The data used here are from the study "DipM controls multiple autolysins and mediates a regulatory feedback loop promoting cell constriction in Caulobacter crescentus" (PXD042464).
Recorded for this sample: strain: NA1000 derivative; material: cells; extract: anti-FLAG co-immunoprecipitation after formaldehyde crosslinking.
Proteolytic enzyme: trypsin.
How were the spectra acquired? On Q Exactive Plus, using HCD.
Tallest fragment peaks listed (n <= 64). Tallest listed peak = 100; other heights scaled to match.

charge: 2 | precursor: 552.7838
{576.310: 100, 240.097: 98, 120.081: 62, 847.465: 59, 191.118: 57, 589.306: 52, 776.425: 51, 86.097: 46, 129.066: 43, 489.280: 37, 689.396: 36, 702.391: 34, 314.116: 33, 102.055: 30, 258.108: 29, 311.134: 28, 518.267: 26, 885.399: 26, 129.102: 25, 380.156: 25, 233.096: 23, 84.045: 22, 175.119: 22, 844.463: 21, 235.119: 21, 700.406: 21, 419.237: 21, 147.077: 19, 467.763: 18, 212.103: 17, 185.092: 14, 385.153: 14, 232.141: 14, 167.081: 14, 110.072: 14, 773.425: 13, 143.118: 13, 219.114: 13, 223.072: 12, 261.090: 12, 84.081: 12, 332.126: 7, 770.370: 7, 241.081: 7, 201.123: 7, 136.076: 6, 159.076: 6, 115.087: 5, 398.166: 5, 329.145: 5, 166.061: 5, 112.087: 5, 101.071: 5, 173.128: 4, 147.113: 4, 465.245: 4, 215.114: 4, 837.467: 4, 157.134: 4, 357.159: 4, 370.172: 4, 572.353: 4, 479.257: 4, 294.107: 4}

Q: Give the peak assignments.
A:
576.31  y6
240.10  b2-H2O
847.47  y9
776.43  y8
86.10  imm(L/I)
489.28  y5
689.40  y7
102.06  a1
258.11  b2
311.13  b3-H2O
84.05  imm(E-H2O)
175.12  y1
232.14  y2
241.08  b2-NH3
201.12  SL internal
159.08  AS internal
398.17  b4-H2O
329.15  b3
112.09  imm(R-NH3)
101.07  imm(Q)
173.13  SL-CO internal
215.11  y2-NH3
479.26  y10-H2O(2+)

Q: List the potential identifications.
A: EQASLSGSIGR [confident, 99%]

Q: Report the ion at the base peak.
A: m/z 576.310 = y6; the last 6 residues (SGSIGR), charge 1+.

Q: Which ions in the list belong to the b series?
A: b2 and b3.

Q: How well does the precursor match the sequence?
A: The theoretical value, m/z 552.7858, yields a relative error of -3.7 ppm.